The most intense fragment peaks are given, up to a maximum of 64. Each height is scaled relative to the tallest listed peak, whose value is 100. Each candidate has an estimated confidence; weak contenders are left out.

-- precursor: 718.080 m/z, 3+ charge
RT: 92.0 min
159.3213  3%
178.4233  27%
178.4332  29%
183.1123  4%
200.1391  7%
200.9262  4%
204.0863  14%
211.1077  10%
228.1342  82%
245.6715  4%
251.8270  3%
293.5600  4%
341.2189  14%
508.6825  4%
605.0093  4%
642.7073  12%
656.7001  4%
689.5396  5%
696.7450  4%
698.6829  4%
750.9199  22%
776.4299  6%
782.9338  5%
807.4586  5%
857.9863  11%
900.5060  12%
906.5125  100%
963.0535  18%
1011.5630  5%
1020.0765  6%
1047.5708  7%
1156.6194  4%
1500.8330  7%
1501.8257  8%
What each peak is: 900.5060 is y8; 1047.5708 is y9 +F; 1500.8330 is y13; 750.9199 is y13 2+; 807.4586 is y14 2+ +L; 857.9863 is y15 2+ +T; 906.5125 is y16 2+ +P; 963.0535 is y17 2+ +L; 1020.0765 is y18 2+ +N; 228.1342 is b2 +LN; 341.2189 is b3 +L; 1011.5630 is y18-NH3 2+; 211.1077 is b2-NH3; 200.1391 is a2; 1501.8257 is y13 isotope
Proposed peptide: LNLPTLPEVKFPEVDVLTK
Match confidence: good
Chemical formula: C101H166N22O29; Matched intensity: 69%; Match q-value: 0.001; Order not shown by the fragments: P7-K10, P12-K19

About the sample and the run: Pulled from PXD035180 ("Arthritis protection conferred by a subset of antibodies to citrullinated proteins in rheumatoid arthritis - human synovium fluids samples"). Organism of origin: Homo sapiens. Synovial fluid from rheumatoid arthritis patients was subjected to immunoprecipitation with monoclonal anti-citrullinated protein antibodies (E4, L2, and the non-citrulline-binding mutant E4m) to identify captured proteins. Sample details: material: synovial fluid, immunoprecipitated; clinical group: rheumatoid arthritis. Digestion of the proteins employed trypsin. Which instrument and fragmentation? Orbitrap Fusion Lumos and HCD.